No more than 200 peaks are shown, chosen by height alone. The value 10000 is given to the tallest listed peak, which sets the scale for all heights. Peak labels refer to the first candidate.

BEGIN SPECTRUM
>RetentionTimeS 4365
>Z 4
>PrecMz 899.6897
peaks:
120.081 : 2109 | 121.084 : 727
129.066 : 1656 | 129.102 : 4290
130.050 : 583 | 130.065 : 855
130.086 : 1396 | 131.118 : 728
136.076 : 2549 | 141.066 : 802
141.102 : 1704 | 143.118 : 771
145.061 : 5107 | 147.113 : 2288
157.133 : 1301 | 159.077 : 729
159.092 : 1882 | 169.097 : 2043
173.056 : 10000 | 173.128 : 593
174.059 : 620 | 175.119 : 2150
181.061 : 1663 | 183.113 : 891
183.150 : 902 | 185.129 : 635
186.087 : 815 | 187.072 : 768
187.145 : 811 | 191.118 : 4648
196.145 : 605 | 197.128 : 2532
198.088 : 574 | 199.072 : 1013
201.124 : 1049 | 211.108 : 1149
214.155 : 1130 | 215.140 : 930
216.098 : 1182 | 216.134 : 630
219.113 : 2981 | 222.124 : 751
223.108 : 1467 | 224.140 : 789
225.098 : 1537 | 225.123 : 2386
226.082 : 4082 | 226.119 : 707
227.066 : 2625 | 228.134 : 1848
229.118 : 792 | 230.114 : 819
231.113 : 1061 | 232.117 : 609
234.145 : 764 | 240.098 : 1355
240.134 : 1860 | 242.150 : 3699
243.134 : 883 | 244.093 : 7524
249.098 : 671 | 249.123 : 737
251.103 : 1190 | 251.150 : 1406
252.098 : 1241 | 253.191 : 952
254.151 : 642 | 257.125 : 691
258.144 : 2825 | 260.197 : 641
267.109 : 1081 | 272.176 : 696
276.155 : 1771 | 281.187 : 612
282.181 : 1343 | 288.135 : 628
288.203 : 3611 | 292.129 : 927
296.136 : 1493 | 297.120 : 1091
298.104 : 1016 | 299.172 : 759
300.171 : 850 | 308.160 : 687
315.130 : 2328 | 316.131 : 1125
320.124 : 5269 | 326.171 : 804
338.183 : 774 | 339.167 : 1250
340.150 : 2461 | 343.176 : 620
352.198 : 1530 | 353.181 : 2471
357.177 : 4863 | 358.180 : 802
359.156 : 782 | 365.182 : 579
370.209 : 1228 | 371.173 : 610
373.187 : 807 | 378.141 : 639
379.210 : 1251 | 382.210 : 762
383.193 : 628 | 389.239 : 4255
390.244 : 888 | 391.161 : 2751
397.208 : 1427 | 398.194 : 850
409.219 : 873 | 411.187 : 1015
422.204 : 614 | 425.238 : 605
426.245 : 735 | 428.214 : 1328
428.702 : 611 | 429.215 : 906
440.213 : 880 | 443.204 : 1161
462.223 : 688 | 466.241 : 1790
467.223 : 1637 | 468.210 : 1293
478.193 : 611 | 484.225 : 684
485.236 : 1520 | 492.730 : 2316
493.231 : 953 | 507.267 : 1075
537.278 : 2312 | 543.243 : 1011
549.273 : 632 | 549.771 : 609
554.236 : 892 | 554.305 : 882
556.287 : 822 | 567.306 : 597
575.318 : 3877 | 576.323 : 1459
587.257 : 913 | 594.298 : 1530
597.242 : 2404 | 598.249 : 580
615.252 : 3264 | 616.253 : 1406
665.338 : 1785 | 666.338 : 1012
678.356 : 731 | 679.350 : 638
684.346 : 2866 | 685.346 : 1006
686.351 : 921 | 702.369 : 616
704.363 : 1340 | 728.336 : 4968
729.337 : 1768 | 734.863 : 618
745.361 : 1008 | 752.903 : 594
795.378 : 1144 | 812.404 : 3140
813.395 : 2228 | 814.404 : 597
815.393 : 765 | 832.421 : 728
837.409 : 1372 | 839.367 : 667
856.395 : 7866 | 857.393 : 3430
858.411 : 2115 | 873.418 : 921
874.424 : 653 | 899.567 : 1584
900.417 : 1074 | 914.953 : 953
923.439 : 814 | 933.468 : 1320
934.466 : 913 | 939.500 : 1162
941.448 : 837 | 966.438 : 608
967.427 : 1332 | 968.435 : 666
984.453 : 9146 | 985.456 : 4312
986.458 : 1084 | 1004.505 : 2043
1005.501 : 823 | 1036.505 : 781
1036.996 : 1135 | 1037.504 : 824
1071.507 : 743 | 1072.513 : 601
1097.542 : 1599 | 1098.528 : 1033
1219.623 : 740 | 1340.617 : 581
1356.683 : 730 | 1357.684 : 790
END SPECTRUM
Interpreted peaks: 173.056 [b1]; 984.453 [b8]; 856.395 [b7]; 320.124 [b2]; 145.061 [a1]; 728.336 [b6]; 357.177 [internal LQD]; 985.456 [b8 isotope]; 129.102 [y1-H2O]; 389.239 [y3]; 575.318 [y4]; 857.393 [b7 isotope]; 615.252 [b5]; 258.144 [y2-H2O]; 391.161 [b3]; 597.242 [b5-H2O]; 315.130 [internal QDA]; 492.730 [b8++]; 147.113 [y1]; 858.411 [y14++]; 120.081 [imm(F)]; 1004.505 [y8]; 159.092 [imm(W)]; 466.241 [internal SHLQ]; 276.155 [y2]; 729.337 [b6 isotope]; 1097.542 [b9]; 485.236 [internal QLQD]; 296.136 [internal ASH]; 576.323 [y4 isotope]; 616.253 [b5 isotope]; 130.086 [y1-NH3]; 704.363 [y5]; 967.427 [b8-NH3]; 428.214 [internal LQDA]; 933.468 [y7]; 379.210 [internal HLQ]; 370.209 [internal LQQ]; 443.204 [internal FASH]; 316.131 [internal QDA isotope]; 986.458 [b8 2nd isotope]; 507.267 [internal HLQQ]; 493.231 [b8++ isotope]; 914.953 [y15++]; 292.129 [a2]; 587.257 [a5]; 934.466 [y7 isotope]; 429.215 [internal EWL]; 390.244 [y3 isotope]; 409.219 [internal ASHL]; 1005.501 [y8 isotope]; 358.180 [internal LQD isotope]; 1357.684 [y11 isotope]; 359.156 [internal TQE]; 1036.505 [y17++]; 338.183 [internal SHL]; 815.393 [y6-NH3]; 299.172 [internal ALN]; 1219.623 [y10]; 1356.683 [y11]; 832.421 [y6]; 839.367 [b7-NH3]; 968.435 [b8-NH3 isotope]; 549.273 [b9++]; 174.059 [b1 isotope]; 734.863 [y12-NH3++]; 428.702 [b7++]; 478.193 [b4]; 549.771 [b9++ isotope]; 966.438 [b8-H2O]; 1340.617 [b11]; 598.249 [b5-H2O isotope]
First choice: (carb)-EFASHLQQLQDALNELTEEHSKATQEWLEK
Conf.: 99%
Bonds covered: 23 of 29
Source protein: Nuclear mitotic apparatus protein 1 (NUMA1, Q14980)
Location: 329-358
Taxon: Homo sapiens
Measured neutral mass: 3594.730 Da

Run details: Taxon: Homo sapiens. Sample conditions: clinical group: histologically normal; time: fetal; material: testis; extract: basic reversed-phase peptide fractionation; method: basic reversed-phase fractionation, LTQ Orbitrap Elite; fraction: 13. The protease used was trypsin. Fragmented by HCD.